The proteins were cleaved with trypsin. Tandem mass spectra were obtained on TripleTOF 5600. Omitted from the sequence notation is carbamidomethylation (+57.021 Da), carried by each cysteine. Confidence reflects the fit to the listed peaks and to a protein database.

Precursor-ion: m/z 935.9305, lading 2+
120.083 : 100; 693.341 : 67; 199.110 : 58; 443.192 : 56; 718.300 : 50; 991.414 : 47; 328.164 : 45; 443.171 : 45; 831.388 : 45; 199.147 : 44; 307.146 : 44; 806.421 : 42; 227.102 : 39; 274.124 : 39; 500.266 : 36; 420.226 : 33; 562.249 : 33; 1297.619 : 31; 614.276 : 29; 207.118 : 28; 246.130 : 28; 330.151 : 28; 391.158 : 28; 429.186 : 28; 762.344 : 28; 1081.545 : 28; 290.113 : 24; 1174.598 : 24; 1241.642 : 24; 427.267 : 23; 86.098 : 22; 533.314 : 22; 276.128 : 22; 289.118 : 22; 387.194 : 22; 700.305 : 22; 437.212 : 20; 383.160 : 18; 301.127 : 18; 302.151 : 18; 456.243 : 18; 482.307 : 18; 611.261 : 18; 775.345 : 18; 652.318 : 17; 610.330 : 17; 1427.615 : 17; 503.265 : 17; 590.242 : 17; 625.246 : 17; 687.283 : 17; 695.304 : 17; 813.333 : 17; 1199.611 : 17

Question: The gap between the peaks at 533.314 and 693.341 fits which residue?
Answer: The gap is 160.027, which matches cysteine (C) with carbamidomethylation, residue mass 160.031.

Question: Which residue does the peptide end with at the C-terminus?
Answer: It is lysine (K).

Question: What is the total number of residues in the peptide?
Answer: A total of 15 residues.

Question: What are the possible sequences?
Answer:
#1 [+42.0106]-ASFPETDFQICLLCK	0.99

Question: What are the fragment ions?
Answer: 120.083 = immonium F | 693.341 = y(5) | 718.300 = internal-PETDFQ | 307.146 = y(2) | 806.421 = y(6) | 420.226 = y(3) | 1297.619 = y(10) | 391.158 = internal-DFQ | 1081.545 = y(8) | 290.113 = y(2)-NH3 | 86.098 = immonium L/I | 533.314 = y(4) | 590.242 = internal-PETDF

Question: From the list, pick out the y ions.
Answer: y2, y3, y4, y5, y6, y8 and y10.

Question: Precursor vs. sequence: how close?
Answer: Calculation gives m/z 935.9393, hence an error of -9.4 ppm.

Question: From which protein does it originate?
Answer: E3 ubiquitin-protein ligase TRIM71 (TRIM71, Q2Q1W2), residues 2 to 16.

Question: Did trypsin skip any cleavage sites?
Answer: Missed cleavages: none.